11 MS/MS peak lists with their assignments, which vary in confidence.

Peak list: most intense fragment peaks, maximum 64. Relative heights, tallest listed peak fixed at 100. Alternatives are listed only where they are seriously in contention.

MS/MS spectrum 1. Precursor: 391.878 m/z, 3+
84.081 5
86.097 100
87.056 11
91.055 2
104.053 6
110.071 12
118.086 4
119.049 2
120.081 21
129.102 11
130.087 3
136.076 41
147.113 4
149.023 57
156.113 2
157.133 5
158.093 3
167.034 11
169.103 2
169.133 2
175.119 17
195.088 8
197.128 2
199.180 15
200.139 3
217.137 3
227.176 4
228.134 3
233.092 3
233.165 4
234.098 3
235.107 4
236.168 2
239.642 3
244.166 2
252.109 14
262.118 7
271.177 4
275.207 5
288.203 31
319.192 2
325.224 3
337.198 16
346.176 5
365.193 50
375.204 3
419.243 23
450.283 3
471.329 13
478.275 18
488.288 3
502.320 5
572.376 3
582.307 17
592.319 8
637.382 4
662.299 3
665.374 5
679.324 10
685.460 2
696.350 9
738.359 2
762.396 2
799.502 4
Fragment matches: {"y1 +R": 175.119, "y2 +I": 288.203, "y3 +M": 419.243, "y4 +Y": 582.307, "y5 +N": 696.350, "b2 +HG": 195.088, "b3 +G": 252.109, "b4 +I": 365.193, "b5 +L": 478.275, "b5^2+": 239.642, "b6 +N": 592.319, "y1-NH3": 158.093, "y2-NH3": 271.177, "y5-NH3": 679.324, "b3-H2O": 234.098, "b7-NH3": 738.359, "a4": 337.198, "a5": 450.283, "internal IL-CO": 199.180, "internal LN-CO": 200.139, "internal IL": 227.176, "internal LN": 228.134, "immonium L/I": 86.097, "immonium N": 87.056, "immonium M": 104.053, "immonium H": 110.071, "immonium Y": 136.076}
ID: HGGILNYMIR
Certainty: high

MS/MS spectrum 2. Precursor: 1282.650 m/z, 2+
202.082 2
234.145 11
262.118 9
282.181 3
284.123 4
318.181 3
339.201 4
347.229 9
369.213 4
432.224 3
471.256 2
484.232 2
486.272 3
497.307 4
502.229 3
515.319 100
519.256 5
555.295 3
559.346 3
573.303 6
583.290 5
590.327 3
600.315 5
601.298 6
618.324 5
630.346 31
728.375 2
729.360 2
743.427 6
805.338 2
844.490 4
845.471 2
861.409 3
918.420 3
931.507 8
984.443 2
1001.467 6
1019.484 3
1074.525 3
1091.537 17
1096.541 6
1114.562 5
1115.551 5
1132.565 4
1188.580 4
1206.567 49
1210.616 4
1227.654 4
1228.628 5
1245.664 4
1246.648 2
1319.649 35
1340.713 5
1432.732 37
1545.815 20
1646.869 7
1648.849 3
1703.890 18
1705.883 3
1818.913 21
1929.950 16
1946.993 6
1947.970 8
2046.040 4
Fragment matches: {"y2 +SK": 234.145, "y3 +L": 347.229, "y5 +PA": 515.319, "y6 +D": 630.346, "y7 +I": 743.427, "y9 +ST": 931.507, "y10 +C[+57.0215]": 1091.537, "y11 +D": 1206.567, "y12 +I": 1319.649, "y13 +L": 1432.732, "y14 +L": 1545.815, "y15 +T": 1646.869, "y16 +G": 1703.890, "y17 +D": 1818.913, "y19 +VQ": 2046.040, "b3 +GLF": 318.181, "b4 +N": 432.224, "b5 +S": 519.256, "b6 +V": 618.324, "b8 +QD": 861.409, "b10 +GT": 1019.484, "b11 +L": 1132.565, "y5-H2O": 497.307, "y18-NH3": 1929.950, "b5-NH3": 502.229, "b6-H2O": 600.315, "b6-NH3": 601.298, "b7-H2O": 728.375, "b7-NH3": 729.360, "b10-H2O": 1001.467, "b11-H2O": 1114.562, "b12-NH3": 1228.628, "b13-H2O": 1340.713, "a6": 590.327, "internal NS": 202.082, "internal FN": 262.118, "internal PAL": 282.181, "internal DPA": 284.123, "internal PALS": 369.213}
ID: GLFNSVQDGTLLIDC[+57.0215]STIDPALSK
Certainty: high

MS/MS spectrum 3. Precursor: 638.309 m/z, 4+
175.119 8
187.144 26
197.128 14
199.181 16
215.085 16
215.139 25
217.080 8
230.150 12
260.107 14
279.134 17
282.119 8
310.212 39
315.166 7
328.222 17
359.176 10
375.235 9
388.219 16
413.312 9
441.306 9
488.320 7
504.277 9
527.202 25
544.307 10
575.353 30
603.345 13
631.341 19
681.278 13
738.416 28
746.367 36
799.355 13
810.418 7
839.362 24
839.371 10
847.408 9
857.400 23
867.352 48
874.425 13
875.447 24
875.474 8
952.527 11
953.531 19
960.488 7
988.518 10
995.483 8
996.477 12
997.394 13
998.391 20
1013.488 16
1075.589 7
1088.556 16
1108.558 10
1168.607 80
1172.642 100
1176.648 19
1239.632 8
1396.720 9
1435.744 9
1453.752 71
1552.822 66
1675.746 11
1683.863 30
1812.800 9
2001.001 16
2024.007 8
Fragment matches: {"y1 +R": 175.119, "y3 +VT": 375.235, "y4 +L": 488.320, "y5 +S": 575.353, "y6 +Y": 738.416, "y7 +H": 875.474, "y9 +SL": 1075.589, "y10 +P": 1172.642, "y12 +SH": 1396.720, "y13 +G": 1453.752, "y14 +V": 1552.822, "y15 +M": 1683.863, "y18 +PGW": 2024.007, "b5": 527.202, "b7 +PG": 681.278, "b8 +W": 867.352, "b9 +M": 998.391, "b16": 1675.746, "b17 +H": 1812.800, "y13-H2O": 1435.744, "a8": 839.362, "internal GSH": 282.119}
ID: C[+57.0215]GTHAPGWMVGSHPSLHYSLVTR
Certainty: high

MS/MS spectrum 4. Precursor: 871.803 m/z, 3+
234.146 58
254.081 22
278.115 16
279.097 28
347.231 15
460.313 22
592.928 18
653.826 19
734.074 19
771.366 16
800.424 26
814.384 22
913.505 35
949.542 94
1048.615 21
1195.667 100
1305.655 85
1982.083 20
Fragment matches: {"y2 +SK": 234.146, "y3 +L": 347.231, "y4 +L": 460.313, "y8": 949.542, "y9 +V": 1048.615, "y10 +F": 1195.667, "b8": 800.424, "b9 +L": 913.505, "b12 +NYD": 1305.655, "internal NY": 278.115, "internal YD": 279.097}
ID: AGGPFKEILNYDIFVNDIFLLSK
Certainty: fairly high

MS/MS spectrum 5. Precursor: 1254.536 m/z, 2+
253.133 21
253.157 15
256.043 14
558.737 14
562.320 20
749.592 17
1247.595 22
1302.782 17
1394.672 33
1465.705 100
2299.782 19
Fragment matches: {"y5": 562.320, "y10": 1247.595, "y11 +F": 1394.672, "y12 +A": 1465.705}
ID: YSGEGAESMMAFFDEFFLQSSK
Certainty: low

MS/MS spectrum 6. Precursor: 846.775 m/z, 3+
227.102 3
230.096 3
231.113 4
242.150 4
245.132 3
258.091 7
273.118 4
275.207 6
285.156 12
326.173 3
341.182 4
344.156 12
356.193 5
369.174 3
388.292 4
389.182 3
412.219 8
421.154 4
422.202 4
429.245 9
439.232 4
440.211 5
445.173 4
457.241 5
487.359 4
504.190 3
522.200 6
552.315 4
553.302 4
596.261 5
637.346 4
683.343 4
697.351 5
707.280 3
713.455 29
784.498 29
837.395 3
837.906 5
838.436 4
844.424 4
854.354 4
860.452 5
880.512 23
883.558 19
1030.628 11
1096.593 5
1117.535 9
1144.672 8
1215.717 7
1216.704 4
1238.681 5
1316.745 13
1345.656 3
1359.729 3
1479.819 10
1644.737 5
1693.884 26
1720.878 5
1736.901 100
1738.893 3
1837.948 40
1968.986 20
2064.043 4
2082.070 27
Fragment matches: {"y2 +KK": 275.207, "y3 +L": 388.292, "y4 +V": 487.359, "y6 +PE": 713.455, "y7 +A": 784.498, "y8 +V": 883.558, "y9 +F": 1030.628, "y10 +N": 1144.672, "y11 +A": 1215.717, "y12 +T": 1316.745, "y13 +Y": 1479.819, "y15 +PC[+57.0215]": 1736.901, "y16 +T": 1837.948, "y17 +M": 1968.986, "y18 +L": 2082.070, "b4": 344.156, "b5 +L": 457.241, "b5-H2O": 439.232, "b5-NH3": 440.211, "b6-H2O": 552.315, "b6-NH3": 553.302, "a5": 429.245, "internal PE": 227.102, "internal PC[+57.0215]-CO": 230.096, "internal LM": 245.132, "internal PC[+57.0215]": 258.091, "internal TNG": 273.118, "internal NGL": 285.156, "internal PEV": 326.173, "internal PC[+57.0215]Y": 421.154, "internal TPC[+57.0215]Y": 522.200, "internal PC[+57.0215]YTAN": 707.280}
ID: ATNGLLMTPC[+57.0215]YTANFVAPEVLKK
Certainty: high

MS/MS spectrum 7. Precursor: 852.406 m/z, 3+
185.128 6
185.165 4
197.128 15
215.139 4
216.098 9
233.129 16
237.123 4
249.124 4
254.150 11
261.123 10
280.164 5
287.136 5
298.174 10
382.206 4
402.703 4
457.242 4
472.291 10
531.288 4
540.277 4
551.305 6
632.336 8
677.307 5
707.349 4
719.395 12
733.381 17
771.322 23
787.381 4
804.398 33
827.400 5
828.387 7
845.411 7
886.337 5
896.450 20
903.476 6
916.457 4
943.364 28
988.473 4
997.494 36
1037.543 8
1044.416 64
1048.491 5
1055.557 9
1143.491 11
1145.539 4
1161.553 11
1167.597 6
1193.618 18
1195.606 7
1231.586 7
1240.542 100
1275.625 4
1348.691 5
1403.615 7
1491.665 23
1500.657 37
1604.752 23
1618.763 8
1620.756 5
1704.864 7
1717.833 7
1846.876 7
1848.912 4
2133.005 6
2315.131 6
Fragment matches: {"y5": 771.322, "y6 +D": 886.337, "y7 +G": 943.364, "y8 +T": 1044.416, "y9 +V": 1143.491, "y10 +P": 1240.542, "y11 +Y": 1403.615, "y12 +P": 1500.657, "b8": 845.411, "b10 +PL": 1055.557, "b3-H2O": 254.150, "b8-H2O": 827.400, "b8-NH3": 828.387, "b10-H2O": 1037.543, "internal IA": 185.128, "internal PV": 197.128, "internal TI": 215.139, "internal TN": 216.098, "internal PY-CO": 233.129, "internal PY": 261.123, "internal PVT-H2O": 280.164, "internal PVT": 298.174, "internal PYPV": 457.242}
ID: GTIATTNWPLPYPVTGDSC[+57.0215]YWR
Certainty: fairly high

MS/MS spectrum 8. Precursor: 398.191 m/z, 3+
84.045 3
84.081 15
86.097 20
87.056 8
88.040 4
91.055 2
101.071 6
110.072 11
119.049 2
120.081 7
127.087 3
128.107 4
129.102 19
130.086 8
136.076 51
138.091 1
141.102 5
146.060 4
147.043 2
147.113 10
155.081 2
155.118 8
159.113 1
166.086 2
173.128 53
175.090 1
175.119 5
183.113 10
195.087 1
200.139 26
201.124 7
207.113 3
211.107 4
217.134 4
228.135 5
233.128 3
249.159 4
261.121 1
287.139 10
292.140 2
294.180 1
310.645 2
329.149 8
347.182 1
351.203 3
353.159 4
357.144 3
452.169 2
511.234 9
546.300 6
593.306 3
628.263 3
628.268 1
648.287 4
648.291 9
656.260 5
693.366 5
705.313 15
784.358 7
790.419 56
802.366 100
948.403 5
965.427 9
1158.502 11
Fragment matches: {"y1 +K": 147.113, "y2 +F": 294.180, "y3 +G": 351.203, "y4 +C[+57.0215]": 511.234, "y5 +H": 648.291, "y6 +G": 705.313, "y6^2+": 353.159, "y7 +P": 802.366, "y8 +Y": 965.427, "b2 +NL": 228.135, "y1-H2O": 129.102, "y1-NH3": 130.086, "y8-NH3": 948.403, "b2-NH3": 211.107, "a1": 87.056, "a2": 200.139, "internal PG-CO": 127.087, "internal PG": 155.081, "internal GH": 195.087, "internal YP-CO": 233.128, "internal YP": 261.121, "internal PGH": 292.140, "internal PGHC[+57.0215]": 452.169, "internal PGHC[+57.0215]GF": 656.260, "immonium K-NH3": 84.081, "immonium L/I": 86.097, "immonium H": 110.072, "immonium F": 120.081, "immonium Y": 136.076}
ID: NLYPGHC[+57.0215]GFK
Certainty: high

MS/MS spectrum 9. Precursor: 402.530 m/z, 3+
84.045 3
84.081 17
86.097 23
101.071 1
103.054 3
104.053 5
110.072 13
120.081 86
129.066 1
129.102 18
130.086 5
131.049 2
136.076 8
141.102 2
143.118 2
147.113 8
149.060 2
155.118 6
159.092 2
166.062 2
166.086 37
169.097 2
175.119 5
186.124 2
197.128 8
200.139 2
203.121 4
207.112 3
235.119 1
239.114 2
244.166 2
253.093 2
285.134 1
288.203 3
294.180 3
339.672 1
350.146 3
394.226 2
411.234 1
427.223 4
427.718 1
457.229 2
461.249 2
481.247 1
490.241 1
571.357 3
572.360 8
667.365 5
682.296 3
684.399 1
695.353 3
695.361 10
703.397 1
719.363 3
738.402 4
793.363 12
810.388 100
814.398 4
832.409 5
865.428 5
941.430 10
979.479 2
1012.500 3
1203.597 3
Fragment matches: {"y1 +F": 166.086, "b2 +KG": 186.124, "b4 +QF": 461.249, "b6 +PH": 695.361, "b7 +D": 810.388, "b8 +M": 941.430, "b2-NH3": 169.097, "b6-NH3^2+": 339.672, "b7-NH3": 793.363, "a6": 667.365, "internal PH": 235.119, "internal HD": 253.093, "internal PHD": 350.146, "immonium Q-NH3": 84.045, "immonium K-NH3": 84.081, "immonium Q": 101.071, "immonium M": 104.053, "immonium H": 110.072, "immonium F": 120.081}
ID: KGQFPHDMVF
Certainty: high

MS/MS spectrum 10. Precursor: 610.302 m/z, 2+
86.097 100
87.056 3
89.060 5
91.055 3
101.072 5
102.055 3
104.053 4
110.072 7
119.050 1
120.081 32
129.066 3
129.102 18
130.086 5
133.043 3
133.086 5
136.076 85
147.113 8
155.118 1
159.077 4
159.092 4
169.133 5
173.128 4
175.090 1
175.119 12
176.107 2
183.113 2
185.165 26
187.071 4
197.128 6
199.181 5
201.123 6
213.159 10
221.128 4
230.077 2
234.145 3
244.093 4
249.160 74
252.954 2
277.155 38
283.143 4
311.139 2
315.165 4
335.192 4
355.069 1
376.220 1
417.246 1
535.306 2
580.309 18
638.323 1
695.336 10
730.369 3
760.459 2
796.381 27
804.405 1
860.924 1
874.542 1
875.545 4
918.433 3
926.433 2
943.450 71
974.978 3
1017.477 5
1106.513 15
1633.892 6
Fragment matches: {"y1 +R": 175.119, "y3 +LE": 417.246, "y4 +Y": 580.309, "y5 +D": 695.336, "y6 +T": 796.381, "y7 +F": 943.450, "y8 +Y": 1106.513, "b2 +IY": 277.155, "y7-NH3": 926.433, "a2": 249.160, "internal YF-CO": 283.143, "internal YF": 311.139, "immonium L/I": 86.097, "immonium E": 102.055, "immonium F": 120.081, "immonium Y": 136.076}
ID: IYFTDYLER
Certainty: high

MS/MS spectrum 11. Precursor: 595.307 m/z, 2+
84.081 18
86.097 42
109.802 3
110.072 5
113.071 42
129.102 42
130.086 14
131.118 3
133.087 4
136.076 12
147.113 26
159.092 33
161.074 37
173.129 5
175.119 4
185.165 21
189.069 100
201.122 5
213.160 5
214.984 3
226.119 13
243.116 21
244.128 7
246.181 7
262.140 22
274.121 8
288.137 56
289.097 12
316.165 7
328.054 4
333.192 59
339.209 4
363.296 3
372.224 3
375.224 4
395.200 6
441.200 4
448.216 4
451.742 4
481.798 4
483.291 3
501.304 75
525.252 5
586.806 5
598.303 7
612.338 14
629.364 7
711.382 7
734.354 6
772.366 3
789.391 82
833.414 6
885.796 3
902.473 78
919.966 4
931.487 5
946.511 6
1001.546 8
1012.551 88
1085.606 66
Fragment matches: {"y1 +K": 147.113, "y2 +V": 246.181, "y5 +PGT": 501.304, "y6 +Q": 629.364, "y7 +C[+57.0215]": 789.391, "y7^2+": 395.200, "y8 +L": 902.473, "y8^2+": 451.742, "y9 +V": 1001.546, "b2 +GM": 189.069, "b3 +V": 288.137, "y1-H2O": 129.102, "y1-NH3": 130.086, "y5-H2O": 483.291, "y6-NH3": 612.338, "y7-NH3": 772.366, "a2": 161.074, "internal TV-CO": 173.129, "internal VL-CO": 185.165, "internal TV": 201.122, "internal VL": 213.160, "internal QP": 226.119, "internal LC[+57.0215]": 274.121, "internal C[+57.0215]Q": 289.097, "immonium K-NH3": 84.081, "immonium L/I": 86.097}
ID: GMVLC[+57.0215]QPGTVK
Certainty: high

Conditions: Sample organism: Nematostella vectensis. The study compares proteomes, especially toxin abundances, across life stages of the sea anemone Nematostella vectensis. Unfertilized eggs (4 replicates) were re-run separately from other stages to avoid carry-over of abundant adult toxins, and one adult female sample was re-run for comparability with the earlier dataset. Cleavage enzyme: trypsin. The instrument was Q Exactive. Note that fragments of known charge are reported as if singly charged.